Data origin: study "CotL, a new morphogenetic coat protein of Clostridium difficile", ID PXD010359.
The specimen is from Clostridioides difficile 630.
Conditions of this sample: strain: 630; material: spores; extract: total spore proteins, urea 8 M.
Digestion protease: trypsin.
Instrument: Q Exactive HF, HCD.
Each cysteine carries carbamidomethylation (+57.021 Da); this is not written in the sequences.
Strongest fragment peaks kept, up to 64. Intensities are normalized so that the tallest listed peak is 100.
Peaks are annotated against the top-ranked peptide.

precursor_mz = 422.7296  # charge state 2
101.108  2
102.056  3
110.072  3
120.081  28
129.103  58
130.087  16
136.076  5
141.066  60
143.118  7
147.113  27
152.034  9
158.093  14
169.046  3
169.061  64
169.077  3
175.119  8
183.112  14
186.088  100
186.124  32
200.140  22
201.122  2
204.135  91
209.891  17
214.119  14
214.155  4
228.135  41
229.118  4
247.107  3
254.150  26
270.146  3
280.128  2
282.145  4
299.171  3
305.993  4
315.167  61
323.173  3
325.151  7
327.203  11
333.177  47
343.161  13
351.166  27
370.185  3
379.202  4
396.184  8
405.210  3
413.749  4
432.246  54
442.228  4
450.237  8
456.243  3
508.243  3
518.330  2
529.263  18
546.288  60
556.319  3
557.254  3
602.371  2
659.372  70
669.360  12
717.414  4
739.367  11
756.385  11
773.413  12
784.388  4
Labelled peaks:
mz,ion
147.113,y1+ +K
204.135,y2+ +G
333.177,y3+ +E
432.246,y4+ +V
546.288,y5+ +N
659.372,y6+ +L
773.413,y7+ +N
186.088,b2+ +AN
299.171,b3+ +L
129.103,y1-H2O+
130.087,y1-NH3+
186.124,y2-H2O+
315.167,y3-H2O+
529.263,y5-NH3+
756.385,y7-NH3+
169.061,b2-NH3+
282.145,b3-NH3+
396.184,b4-NH3+
158.093,a2+
200.140,NL-CO internal
201.122,VE-CO internal
214.119,NV internal
228.135,NL internal
229.118,VE internal
325.151,NVE-H2O internal
327.203,LNV internal
343.161,NVE internal
456.243,LNVE internal
101.108,imm K
102.056,imm E
Candidate: ANLNVEGK
Assignment confidence: firm
Next best: nothing close
Mods: none
Calculated mass: 843.4450 Da
Mass error: -0.5 ppm
Share of listed intensity explained: 75%
Bonds covered: 7 of 7
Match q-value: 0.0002
Source protein: Succinate-semialdehyde dehydrogenase (NAD(P)+) (sucD, Q185L7)
Residues: 364-371